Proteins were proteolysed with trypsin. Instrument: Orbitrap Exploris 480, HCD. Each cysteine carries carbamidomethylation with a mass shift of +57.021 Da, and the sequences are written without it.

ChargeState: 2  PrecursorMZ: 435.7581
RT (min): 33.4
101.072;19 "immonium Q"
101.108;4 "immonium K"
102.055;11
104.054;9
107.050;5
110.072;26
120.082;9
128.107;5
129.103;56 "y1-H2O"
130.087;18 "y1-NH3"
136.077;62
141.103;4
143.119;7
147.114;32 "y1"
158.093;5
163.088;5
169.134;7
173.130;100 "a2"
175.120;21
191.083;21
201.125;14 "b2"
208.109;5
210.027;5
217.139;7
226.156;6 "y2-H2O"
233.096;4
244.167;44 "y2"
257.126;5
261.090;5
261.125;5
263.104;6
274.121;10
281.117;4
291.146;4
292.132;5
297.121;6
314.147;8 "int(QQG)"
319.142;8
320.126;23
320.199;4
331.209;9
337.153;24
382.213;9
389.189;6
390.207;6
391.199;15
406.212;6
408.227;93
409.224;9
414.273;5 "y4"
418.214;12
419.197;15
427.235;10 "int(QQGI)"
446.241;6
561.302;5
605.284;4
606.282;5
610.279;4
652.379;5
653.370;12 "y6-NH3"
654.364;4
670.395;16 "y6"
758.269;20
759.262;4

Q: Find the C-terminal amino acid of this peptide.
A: K, that is, lysine.

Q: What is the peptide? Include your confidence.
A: TVQQGIPK
Certainty: 99%

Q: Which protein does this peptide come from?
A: 2-hydroxyacyl-CoA lyase (692884, Q2F5Z5), residues 398 to 405.

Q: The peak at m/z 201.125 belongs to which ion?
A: Ion: b2. m/z: 201.125. Corresponds to the first 2 residues (TV), charge 1+.

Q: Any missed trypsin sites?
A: Zero missed sites.

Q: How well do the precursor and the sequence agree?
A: The computed m/z is 435.7558; the error is therefore +5.3 ppm.